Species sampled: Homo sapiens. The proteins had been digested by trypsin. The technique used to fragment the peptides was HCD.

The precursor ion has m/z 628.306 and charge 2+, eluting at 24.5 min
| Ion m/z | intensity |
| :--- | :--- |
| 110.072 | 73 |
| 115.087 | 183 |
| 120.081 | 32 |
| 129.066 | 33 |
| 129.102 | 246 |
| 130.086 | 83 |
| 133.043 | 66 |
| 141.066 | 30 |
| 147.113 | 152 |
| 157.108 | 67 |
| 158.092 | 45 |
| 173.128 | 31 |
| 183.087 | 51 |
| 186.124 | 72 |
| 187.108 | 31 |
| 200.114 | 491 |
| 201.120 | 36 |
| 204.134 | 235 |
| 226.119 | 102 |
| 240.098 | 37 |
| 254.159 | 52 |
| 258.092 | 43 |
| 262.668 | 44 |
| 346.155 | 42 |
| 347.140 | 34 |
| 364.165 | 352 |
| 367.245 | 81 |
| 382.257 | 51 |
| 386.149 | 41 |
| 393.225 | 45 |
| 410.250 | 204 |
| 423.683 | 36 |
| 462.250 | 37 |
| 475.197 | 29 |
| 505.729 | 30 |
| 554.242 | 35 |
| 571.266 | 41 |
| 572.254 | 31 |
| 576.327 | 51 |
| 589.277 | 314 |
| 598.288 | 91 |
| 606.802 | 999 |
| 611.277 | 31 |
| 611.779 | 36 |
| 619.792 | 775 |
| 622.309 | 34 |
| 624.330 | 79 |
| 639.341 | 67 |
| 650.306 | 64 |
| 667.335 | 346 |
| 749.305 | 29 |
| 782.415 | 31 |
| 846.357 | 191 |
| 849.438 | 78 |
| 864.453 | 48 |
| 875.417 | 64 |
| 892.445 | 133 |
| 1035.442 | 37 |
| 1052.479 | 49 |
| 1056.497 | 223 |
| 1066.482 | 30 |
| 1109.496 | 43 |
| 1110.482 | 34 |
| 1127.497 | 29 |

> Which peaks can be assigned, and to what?
y_1-H2O	129.102
y_1-NH3	130.086
imm C(cam)	133.043
y_1	147.113
y_2-H2O	186.124
y_2-NH3	187.108
b_1	200.114
b_1 iso1	201.120
y_2	204.134
internal PQ	226.119
internal PC[Carbamidomethyl]	258.092
y_3-H2O	346.155
y_3-NH3	347.140
y_3	364.165
a_3	382.257
internal C[Carbamidomethyl]PQ	386.149
b_3-NH3	393.225
b_3	410.250
y_7^2	423.683
y_4-NH3	475.197
y_5-NH3	572.254
y_5	589.277
precursor-NH3^2	619.792
a_5	639.341
b_5-NH3	650.306
b_5	667.335
y_6	749.305
y_7	846.357
a_7	864.453
b_7-NH3	875.417
b_7	892.445
b_8-NH3	1035.442
b_8	1052.479
y_9	1056.497
b_9	1109.496

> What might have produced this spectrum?
1) [Carbamyl]-RPLPC[Carbamidomethyl]PQC[Carbamidomethyl]GK (confidence 0.99)

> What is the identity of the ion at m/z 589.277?
The identity of the m/z 589.277 peak is y_5: the last 5 residues (PQCGK), charge 1+.

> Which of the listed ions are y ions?
y1, y2, y3, y5, y6, y7 and y9.

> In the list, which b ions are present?
b1, b3, b5, b7, b8 and b9.